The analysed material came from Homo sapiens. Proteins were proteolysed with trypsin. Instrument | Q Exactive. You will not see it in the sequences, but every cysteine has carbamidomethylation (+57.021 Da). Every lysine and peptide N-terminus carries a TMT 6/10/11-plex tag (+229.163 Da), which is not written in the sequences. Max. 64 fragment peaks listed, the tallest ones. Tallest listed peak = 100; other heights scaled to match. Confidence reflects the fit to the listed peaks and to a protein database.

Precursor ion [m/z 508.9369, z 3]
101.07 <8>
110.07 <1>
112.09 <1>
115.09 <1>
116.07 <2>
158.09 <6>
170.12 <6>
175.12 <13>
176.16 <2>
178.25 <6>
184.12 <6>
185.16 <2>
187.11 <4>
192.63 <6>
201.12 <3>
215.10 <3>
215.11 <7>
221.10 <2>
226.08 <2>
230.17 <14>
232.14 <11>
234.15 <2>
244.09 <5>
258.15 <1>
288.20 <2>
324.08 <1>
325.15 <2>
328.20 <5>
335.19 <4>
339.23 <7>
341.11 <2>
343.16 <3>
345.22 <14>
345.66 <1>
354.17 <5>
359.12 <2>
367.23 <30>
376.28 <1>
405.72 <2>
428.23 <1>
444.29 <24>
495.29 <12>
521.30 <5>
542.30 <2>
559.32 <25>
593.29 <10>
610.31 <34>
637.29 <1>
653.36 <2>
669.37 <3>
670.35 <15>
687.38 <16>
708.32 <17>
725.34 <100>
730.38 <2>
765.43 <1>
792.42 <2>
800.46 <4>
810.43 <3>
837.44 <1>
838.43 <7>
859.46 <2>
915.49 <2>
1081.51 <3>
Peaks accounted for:
y1	175.12
y2	232.14
y3	345.22
y4	444.29
y5	559.32
y6	687.38
y7	800.46
y8	915.49
b1	367.23
b1++	184.12
b2	495.29
b3	610.31
b4	725.34
b5	838.43
b7	1081.51
y1-NH3	158.09
y2-NH3	215.11
y3-NH3	328.20
y5-NH3	542.30
y6-H2O	669.37
y6-NH3	670.35
y6-H2O++	335.19
b3-NH3	593.29
b4-NH3	708.32
b4-H2O++	354.17
a1	339.23
a5	810.43
int DV-CO	187.11
int DV	215.10
int QD	244.09
int QDV	343.16
int QDD	359.12
Q immonium	101.07
H immonium	110.07
R-NH3 immonium	112.09
whole tag	230.17
Peptide: HQDDLQDVIGR [0.99]
Elemental formula: C61[13C]4H106N19[15N]O22; Monoisotopic mass: 1523.7895 Da; Bonds covered: 10 of 10; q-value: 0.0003; Protein: Deoxyribonuclease TATDN1 (TATDN1, Q6P1N9); Residues: 28-38; Protein's organism: Homo sapiens; Observed mass: 1523.789 Da; Residues the ladder does not order: none